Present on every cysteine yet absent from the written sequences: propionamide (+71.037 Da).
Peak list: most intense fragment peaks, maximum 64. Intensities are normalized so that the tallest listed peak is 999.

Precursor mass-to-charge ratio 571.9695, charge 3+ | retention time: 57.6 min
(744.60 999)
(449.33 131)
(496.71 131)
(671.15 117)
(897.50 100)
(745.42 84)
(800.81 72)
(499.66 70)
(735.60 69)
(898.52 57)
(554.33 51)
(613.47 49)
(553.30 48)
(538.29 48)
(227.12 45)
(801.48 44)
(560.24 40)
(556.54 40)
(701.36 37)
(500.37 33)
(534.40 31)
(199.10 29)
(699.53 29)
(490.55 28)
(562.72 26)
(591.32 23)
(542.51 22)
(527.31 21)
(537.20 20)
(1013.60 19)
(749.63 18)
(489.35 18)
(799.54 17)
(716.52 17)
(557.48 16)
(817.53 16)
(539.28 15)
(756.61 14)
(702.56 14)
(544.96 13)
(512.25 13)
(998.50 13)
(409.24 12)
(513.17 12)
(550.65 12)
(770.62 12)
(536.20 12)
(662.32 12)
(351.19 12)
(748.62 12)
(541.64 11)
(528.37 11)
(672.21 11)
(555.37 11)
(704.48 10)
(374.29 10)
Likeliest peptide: ILFDNLTPVYPHER
Conf.: confident
Modified residues: none; Chemical formula: C80H120N20O22; Error: -1.1 ppm; Share of listed intensity explained: 68%; Cleavages seen: 9 of 13; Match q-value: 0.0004; Observed mass: 1712.887 Da
What each peak is: 227.12 -> b2; 449.33 -> y7 2+; 496.71 -> y12 3+; 499.66 -> y8 2+; 538.29 -> y4; 539.28 -> y4 M+1; 556.54 -> y9 2+; 613.47 -> y10 2+; 671.15 -> y11 2+; 701.36 -> y5; 702.56 -> y5 M+1; 744.60 -> y12 2+; 800.81 -> y13 2+; 897.50 -> y7; 898.52 -> y7 M+1; 998.50 -> y8; 1013.60 -> b9

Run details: Recorded for this sample: run type: fraction series; organism: Methanosaeta and Candidatus Velamenicoccus archaeovorus (enrichment culture); material: cells; medium: methanogenic medium with limonene as carbon source; fraction: gel slice 01. The proteins were cleaved with trypsin. The instrument was LTQ Orbitrap Velos, and the fragmentation method was CID. Fragment tolerance: 0.5 m/z.